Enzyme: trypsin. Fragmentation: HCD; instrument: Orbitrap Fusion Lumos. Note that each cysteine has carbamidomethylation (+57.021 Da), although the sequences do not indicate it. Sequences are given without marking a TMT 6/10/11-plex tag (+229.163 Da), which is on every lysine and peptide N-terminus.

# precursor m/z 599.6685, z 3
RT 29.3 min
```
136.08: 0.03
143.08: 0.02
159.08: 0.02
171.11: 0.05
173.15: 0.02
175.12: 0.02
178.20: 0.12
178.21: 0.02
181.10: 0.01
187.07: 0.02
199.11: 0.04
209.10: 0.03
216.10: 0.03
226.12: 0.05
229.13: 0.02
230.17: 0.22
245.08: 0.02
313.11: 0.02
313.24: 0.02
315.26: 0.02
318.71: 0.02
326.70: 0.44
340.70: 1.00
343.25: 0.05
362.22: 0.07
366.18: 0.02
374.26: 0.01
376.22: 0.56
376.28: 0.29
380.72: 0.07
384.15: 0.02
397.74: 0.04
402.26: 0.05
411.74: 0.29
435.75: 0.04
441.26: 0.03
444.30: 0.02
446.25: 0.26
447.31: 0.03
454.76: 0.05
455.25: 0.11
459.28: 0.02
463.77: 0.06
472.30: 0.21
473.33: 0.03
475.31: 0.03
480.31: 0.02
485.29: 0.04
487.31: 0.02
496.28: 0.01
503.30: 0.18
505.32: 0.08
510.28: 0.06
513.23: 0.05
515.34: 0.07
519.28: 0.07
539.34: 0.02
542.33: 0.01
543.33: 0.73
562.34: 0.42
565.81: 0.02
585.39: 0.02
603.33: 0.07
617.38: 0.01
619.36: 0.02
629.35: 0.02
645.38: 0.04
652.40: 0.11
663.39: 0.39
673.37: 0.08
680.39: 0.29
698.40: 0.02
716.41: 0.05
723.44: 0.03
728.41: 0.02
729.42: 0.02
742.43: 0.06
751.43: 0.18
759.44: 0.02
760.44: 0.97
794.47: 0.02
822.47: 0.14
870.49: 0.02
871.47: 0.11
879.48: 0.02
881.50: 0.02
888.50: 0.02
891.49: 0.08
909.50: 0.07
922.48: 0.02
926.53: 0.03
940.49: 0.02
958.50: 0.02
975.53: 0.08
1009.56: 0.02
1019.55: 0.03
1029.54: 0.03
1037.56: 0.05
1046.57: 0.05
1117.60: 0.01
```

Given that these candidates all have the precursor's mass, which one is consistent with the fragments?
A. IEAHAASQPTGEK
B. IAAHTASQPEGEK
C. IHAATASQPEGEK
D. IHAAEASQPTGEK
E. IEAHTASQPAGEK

IEAHAASQPTGEK, choice A. Matched b and y ions by option: 23 for A, 11 for B, 12 for C, 19 for D and 9 for E.

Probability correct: 0.99
Ion assignments: 376.28 y1; 505.32 y2; 562.34 y3; 663.39 y4; 760.44 y5; 380.72 y5^2; 888.50 y6; 975.53 y7; 1046.57 y8; 1117.60 y9; 343.25 b1; 472.30 b2; 543.33 b3; 680.39 b4; 340.70 b4^2; 751.43 b5; 376.22 b5^2; 822.47 b6; 411.74 b6^2; 909.50 b7; 455.25 b7^2; 1037.56 b8; 519.28 b8^2; 487.31 y2-18; 645.38 y4-18; 742.43 y5-18; 870.49 y6-18; 871.47 y6-17; 435.75 y6-18^2; 958.50 y7-17; 1029.54 y8-17; 891.49 b7-18; 446.25 b7-18^2; 1019.55 b8-18; 510.28 b8-18^2; 315.26 a1; 444.30 a2; 515.34 a3; 652.40 a4; 723.44 a5; 794.47 a6; 881.50 a7; 1009.56 a8; 143.08 internal AA; 159.08 internal AS; 171.11 internal PT-28; 181.10 internal PT-18; 187.07 internal GE; 199.11 internal PT; 209.10 internal AH; 216.10 internal SQ; 226.12 internal QP; 230.17 whole tag